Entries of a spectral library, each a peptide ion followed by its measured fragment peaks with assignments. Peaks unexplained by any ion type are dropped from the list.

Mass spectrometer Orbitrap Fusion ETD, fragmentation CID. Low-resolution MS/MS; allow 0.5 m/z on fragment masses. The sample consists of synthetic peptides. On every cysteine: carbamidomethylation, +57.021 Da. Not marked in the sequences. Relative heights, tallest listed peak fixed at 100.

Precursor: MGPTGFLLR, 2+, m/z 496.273
175.01 [2%] y1
188.98 [2%] b2
286.07 [3%] b3
288.11 [3%] y2
369.07 [5%] b4-H2O
383.19 [2%] y3-H2O
387.12 [3%] b4
401.18 [5%] y3
402.29 [100%] y7²⁺
430.84 [11%] y8²⁺
444.16 [3%] b5
487.36 [78%] parent-H2O²⁺
548.35 [7%] y4
591.22 [3%] b6
605.31 [17%] y5
606.31 [4%] y5 M+1
704.28 [2%] b7
706.43 [4%] y6
803.41 [8%] y7
804.40 [2%] y7 M+1
817.36 [3%] b8
860.38 [13%] y8
861.38 [4%] y8 M+1
Posterior probability: 99%

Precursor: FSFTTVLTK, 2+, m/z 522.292
207.01 [18%] a2
217.06 [2%] b2-H2O
235.01 [26%] b2
248.10 [5%] y2
361.14 [7%] y3
364.06 [14%] b3-H2O
405.25 [13%] y7²⁺
460.23 [6%] y4
465.20 [3%] b4-H2O
483.21 [6%] b4
513.37 [92%] parent-H2O²⁺
561.31 [15%] y5
562.31 [4%] y5 M+1
566.19 [2%] b5-H2O
584.28 [2%] b5
662.34 [34%] y6
663.33 [7%] y6 M+1
665.25 [2%] b6-H2O
683.31 [2%] b6
778.33 [2%] b7-H2O
791.41 [3%] y7-H2O
796.31 [2%] b7
809.38 [100%] y7
810.37 [24%] y7 M+1
878.38 [2%] y8-H2O
896.41 [12%] y8
897.35 [6%] b8
Posterior probability: 99%

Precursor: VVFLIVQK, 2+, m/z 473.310
171.07 [17%] a2
199.07 [24%] b2
275.12 [1%] y2
346.17 [5%] b3
374.23 [16%] y3
375.12 [2%] y3 M+1
459.24 [8%] b4
487.25 [8%] y4
488.29 [2%] y4 M+1
572.28 [6%] b5
573.30 [1%] b5 M+1
600.33 [9%] y5
601.33 [2%] y5 M+1
671.34 [3%] b6
747.44 [100%] y6
748.38 [27%] y6 M+1
799.45 [5%] b7
800.39 [2%] b7 M+1
Posterior probability: 99%

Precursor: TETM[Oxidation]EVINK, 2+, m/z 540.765
203.03 [4%] a2
230.99 [9%] b2
261.09 [5%] y2
332.07 [1%] b3
374.13 [6%] y3
425.76 [12%] y7²⁺
461.07 [1%] b4-H2O
473.25 [3%] y4
531.88 [100%] parent-H2O²⁺
602.28 [4%] y5
608.16 [2%] b5
689.19 [3%] b6-H2O
707.22 [4%] b6
749.27 [4%] y6
802.27 [3%] b7-H2O
820.28 [4%] b7
850.38 [28%] y7
851.36 [7%] y7 M+1
934.31 [3%] b8
935.39 [1%] b8 M+1
Posterior probability: 99%